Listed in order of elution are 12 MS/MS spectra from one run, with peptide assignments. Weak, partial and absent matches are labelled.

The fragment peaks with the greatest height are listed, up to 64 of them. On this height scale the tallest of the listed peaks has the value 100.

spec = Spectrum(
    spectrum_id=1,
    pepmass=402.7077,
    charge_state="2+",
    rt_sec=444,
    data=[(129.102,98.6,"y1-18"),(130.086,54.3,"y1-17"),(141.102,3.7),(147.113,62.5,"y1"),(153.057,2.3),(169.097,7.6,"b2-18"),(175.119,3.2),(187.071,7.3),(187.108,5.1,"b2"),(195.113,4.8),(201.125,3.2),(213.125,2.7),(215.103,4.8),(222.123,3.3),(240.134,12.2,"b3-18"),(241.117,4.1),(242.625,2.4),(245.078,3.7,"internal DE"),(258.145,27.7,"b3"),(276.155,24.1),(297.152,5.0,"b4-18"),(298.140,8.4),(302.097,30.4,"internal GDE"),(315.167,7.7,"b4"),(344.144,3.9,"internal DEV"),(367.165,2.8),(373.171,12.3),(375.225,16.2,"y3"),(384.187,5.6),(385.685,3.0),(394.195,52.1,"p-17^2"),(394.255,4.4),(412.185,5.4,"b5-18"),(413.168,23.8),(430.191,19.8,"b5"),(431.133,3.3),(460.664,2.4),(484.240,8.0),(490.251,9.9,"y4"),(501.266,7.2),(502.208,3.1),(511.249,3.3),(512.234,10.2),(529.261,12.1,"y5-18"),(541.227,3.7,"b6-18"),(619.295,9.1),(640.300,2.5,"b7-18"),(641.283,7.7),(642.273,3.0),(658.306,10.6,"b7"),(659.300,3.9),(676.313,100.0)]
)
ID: VSAGDEVK (95%)

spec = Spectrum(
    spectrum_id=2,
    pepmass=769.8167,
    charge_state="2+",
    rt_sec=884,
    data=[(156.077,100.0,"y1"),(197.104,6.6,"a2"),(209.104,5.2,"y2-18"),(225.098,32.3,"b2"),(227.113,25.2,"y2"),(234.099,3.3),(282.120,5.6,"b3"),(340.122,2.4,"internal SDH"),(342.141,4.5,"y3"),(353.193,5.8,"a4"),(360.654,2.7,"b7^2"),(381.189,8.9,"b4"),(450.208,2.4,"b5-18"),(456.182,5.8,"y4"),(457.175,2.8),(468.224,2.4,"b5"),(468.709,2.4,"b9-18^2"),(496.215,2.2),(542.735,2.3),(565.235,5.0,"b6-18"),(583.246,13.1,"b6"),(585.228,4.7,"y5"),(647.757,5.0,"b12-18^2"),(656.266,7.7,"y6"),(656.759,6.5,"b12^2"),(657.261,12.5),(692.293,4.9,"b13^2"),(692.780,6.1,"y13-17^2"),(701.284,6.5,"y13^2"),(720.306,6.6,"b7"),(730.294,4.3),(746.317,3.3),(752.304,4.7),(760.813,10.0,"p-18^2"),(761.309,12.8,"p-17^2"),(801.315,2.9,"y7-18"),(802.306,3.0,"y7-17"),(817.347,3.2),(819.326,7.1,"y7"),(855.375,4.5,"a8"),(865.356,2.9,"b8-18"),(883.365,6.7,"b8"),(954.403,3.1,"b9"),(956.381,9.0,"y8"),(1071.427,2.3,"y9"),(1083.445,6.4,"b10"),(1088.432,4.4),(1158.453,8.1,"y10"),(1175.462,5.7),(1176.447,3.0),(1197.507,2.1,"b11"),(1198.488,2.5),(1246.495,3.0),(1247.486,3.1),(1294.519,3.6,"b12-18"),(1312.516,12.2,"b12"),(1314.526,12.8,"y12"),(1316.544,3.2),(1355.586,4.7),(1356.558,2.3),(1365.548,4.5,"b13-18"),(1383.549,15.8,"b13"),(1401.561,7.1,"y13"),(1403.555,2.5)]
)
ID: HSGVSDHYAENDAH (99%)

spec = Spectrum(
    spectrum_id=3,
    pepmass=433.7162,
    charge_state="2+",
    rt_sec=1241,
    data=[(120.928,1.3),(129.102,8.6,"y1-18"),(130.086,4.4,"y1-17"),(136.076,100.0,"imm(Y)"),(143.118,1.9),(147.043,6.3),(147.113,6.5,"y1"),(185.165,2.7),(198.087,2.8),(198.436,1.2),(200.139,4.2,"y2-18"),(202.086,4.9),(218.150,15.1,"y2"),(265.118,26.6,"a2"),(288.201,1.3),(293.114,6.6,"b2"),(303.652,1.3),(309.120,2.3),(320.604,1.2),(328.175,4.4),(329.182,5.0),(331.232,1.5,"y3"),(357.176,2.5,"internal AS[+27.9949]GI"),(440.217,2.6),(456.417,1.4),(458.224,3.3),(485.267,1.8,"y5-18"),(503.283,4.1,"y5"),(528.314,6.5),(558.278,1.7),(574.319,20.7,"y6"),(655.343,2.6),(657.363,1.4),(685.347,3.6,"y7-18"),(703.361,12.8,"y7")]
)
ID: YEAS[+27.9949]GIAK (85%)

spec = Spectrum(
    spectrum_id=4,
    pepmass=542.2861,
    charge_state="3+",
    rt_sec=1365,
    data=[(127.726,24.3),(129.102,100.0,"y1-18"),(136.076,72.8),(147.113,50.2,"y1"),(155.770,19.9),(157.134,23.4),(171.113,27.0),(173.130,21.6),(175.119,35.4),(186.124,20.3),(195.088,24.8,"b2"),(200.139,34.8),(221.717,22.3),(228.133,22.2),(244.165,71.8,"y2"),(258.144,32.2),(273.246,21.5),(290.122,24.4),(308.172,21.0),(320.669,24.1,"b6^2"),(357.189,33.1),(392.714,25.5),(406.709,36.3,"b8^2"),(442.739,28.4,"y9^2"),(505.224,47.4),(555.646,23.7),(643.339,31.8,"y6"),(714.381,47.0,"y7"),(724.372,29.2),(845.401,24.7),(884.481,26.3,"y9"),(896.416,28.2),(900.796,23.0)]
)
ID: HGAKM[+15.9949]VTAVAN[+0.9840]ANVPK (50%); else HGAKM[+15.9949]VTAVANAN[+0.9840]VPK (45%)

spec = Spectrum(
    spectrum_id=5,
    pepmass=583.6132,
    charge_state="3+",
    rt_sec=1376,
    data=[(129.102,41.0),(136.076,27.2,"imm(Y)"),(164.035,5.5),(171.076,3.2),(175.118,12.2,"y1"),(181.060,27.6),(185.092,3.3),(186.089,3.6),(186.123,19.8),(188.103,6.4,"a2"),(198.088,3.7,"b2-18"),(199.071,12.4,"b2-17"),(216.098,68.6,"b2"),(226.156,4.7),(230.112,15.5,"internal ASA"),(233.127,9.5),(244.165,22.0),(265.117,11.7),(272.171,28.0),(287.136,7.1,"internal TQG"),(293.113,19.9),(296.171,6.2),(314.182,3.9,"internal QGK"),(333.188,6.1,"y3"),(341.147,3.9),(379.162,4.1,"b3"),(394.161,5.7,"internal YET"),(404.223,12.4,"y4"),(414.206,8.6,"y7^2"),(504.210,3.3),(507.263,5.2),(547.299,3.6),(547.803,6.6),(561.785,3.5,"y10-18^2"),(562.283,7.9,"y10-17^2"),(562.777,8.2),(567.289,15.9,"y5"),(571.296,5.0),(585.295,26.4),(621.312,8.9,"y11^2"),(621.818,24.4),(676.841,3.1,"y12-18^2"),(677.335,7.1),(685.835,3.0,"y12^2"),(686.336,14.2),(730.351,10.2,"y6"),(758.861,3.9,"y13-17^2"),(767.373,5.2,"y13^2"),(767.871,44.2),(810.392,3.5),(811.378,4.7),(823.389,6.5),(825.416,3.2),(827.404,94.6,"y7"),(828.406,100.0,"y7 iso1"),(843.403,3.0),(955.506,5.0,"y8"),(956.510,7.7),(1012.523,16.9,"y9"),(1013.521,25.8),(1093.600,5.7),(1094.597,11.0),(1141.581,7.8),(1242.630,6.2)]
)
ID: SQYETQGKPYYASAR (75%)

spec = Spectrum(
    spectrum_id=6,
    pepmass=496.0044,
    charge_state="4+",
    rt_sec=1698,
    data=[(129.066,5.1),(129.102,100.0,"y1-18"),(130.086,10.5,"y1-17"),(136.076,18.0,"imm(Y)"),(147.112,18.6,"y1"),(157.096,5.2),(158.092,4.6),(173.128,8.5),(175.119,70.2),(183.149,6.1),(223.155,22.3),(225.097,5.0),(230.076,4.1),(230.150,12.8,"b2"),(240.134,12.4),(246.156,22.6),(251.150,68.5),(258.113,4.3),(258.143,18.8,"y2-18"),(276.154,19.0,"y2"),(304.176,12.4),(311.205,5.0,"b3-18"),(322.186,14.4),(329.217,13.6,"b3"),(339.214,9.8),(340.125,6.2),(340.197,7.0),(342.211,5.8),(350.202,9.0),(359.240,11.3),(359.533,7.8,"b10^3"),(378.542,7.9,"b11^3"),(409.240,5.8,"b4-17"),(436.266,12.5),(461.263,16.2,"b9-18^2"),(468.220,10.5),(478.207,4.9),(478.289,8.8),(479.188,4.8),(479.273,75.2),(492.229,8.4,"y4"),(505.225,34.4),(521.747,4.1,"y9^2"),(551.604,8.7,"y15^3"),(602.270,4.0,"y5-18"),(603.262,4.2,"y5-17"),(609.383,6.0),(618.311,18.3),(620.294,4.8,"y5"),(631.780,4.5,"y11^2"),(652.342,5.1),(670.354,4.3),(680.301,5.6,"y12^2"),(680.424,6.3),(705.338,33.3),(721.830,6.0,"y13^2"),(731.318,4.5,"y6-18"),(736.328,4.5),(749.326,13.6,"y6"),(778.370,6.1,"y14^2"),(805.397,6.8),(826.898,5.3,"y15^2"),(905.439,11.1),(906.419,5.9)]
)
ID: TKVPLT[-18.0106]PGYHGVEQSEEK (90%)

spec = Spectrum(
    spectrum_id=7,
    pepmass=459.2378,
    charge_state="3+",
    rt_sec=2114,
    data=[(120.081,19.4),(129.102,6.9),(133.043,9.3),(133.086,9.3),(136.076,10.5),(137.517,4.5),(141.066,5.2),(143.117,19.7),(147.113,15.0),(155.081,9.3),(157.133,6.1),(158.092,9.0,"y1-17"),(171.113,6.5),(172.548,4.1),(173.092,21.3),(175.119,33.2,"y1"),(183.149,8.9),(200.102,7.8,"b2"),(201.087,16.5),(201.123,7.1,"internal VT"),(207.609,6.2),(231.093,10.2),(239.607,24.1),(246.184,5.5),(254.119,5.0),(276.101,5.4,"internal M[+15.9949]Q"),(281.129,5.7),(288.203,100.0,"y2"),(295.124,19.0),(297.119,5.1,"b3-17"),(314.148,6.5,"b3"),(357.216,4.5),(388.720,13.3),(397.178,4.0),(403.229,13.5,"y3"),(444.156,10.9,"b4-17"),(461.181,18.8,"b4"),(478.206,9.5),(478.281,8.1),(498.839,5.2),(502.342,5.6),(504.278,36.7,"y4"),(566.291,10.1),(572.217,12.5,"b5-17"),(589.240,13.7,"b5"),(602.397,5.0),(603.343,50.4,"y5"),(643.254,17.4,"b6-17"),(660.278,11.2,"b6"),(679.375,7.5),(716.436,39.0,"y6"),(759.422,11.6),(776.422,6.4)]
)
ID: QANM[+15.9949]QALVTDLR (99%)

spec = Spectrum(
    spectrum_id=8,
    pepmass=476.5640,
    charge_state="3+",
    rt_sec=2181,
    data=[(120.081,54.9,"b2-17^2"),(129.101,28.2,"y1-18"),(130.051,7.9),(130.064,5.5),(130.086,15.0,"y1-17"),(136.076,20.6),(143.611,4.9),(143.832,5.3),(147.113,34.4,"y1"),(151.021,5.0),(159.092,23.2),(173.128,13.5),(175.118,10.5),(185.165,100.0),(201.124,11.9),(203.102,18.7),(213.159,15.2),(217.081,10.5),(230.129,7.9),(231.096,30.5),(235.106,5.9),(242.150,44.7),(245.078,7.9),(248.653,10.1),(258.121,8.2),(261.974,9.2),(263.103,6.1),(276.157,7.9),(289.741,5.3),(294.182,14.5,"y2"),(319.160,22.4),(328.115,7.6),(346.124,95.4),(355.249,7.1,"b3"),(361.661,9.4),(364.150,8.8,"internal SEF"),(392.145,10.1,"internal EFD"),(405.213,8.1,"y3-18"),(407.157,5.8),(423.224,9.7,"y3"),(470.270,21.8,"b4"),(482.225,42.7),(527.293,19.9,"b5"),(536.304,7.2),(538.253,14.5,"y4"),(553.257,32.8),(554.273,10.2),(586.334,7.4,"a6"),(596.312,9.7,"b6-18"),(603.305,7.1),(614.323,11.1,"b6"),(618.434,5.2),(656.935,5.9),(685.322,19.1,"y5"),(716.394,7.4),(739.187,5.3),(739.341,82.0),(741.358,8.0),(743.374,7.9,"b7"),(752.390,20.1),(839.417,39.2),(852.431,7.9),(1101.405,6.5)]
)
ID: RVVDGSEFDEFK (99%)

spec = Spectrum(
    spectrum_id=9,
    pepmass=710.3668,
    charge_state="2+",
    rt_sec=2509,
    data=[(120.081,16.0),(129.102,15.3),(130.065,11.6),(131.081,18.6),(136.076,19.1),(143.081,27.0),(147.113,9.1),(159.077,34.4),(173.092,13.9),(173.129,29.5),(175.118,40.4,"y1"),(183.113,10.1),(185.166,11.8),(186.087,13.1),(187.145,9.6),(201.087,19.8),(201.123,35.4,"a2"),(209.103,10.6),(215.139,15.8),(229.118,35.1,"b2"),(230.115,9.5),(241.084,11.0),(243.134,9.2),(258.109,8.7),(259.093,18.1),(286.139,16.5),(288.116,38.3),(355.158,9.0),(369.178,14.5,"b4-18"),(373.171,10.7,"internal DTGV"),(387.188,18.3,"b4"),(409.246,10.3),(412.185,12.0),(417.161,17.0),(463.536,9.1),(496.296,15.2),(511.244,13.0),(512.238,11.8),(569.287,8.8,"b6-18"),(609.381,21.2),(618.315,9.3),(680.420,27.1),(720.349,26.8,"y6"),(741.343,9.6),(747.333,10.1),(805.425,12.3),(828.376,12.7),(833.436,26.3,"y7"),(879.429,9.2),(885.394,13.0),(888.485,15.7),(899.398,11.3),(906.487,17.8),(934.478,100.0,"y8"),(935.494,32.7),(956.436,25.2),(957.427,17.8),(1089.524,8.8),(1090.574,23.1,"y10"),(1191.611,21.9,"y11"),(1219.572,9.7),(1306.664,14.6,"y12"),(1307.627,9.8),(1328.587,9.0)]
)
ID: IDTGVTLS[+27.9949]SEITR (30%); else IDTGVTLSS[+27.9949]EITR (30%); else IDTGVTLSSEIT[+27.9949]R (25%)

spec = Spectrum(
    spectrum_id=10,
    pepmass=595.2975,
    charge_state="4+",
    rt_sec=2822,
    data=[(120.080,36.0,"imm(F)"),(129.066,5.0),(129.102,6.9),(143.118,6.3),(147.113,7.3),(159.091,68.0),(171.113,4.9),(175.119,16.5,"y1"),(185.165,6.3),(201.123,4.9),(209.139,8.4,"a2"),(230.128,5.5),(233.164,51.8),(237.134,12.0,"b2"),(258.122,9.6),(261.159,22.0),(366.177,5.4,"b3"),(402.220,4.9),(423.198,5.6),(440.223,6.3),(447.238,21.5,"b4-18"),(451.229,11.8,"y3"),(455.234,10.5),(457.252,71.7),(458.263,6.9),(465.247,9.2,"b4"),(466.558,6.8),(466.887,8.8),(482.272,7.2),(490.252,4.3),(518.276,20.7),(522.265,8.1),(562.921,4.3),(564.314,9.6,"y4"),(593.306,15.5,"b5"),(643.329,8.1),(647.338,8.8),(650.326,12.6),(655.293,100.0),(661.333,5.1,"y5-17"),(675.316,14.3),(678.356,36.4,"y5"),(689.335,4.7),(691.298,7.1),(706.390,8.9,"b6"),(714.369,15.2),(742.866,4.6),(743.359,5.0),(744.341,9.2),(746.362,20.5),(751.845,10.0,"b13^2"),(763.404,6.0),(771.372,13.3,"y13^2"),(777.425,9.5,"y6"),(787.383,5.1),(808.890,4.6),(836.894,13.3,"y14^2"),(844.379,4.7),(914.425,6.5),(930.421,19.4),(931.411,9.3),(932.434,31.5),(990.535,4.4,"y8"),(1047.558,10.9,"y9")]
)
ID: HVEVQIMADNH[+57.0215]GNVVNLFER (45%); else HVEVQIMAD[+57.0215]NHGNVVNLFER (20%); else HVEVQIM[+57.0215]ADNHGNVVNLFER (5%)

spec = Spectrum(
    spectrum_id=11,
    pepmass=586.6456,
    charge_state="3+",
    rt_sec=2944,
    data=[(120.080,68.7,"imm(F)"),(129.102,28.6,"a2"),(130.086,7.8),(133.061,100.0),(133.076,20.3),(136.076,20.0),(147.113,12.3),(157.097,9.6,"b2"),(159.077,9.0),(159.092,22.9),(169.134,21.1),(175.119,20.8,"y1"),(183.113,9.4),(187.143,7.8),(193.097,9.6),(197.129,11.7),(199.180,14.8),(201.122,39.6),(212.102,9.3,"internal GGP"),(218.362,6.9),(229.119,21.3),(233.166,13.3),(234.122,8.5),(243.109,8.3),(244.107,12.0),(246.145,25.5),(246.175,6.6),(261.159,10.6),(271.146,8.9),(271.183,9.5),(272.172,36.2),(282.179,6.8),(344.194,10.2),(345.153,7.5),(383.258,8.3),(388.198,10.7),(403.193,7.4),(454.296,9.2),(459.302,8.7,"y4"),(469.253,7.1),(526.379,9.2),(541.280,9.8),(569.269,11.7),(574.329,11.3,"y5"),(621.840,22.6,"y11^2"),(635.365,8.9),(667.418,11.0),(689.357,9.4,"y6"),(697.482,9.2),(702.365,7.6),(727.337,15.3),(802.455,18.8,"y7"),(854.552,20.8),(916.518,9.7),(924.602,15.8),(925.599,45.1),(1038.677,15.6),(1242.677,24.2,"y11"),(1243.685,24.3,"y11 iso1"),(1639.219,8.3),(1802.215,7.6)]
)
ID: VGGGPFPTELLDDVGKR as its M+1 isotope (90%)

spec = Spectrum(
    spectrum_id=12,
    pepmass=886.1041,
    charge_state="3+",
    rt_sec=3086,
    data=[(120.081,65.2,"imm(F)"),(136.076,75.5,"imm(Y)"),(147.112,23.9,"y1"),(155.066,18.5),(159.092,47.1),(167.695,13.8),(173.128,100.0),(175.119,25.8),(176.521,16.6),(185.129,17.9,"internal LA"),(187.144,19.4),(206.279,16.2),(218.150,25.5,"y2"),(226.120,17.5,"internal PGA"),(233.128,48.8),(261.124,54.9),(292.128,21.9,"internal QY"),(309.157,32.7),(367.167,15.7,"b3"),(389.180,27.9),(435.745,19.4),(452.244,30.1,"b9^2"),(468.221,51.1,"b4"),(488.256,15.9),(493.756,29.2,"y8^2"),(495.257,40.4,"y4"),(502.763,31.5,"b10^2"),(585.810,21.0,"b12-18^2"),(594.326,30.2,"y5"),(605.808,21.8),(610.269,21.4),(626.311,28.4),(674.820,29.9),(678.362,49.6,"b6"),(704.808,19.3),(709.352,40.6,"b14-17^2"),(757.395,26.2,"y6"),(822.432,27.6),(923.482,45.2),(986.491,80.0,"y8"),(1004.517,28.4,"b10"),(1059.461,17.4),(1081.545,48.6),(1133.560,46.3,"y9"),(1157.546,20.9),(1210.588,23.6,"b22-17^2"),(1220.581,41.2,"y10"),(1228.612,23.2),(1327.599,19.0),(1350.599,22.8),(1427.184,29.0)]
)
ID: TQHTPLPGATLADMSFTQYVNYAK as its M+2 isotope (99%)

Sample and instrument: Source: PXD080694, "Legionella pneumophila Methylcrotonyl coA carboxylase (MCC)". The study's record names Legionella pneumophila subsp. pneumophila and Legionella pneumophila subsp. pneumophila str. Philadelphia 1. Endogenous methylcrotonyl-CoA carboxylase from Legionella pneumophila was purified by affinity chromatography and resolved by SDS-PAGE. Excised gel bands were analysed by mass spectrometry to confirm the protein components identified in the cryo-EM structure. Sample details: strain: Philadelphia 1 (ATCC 33152); extract: StrepXT affinity purification, SDS-PAGE gel band. Protein cleavage by trypsin. The data come from Orbitrap Exploris 240.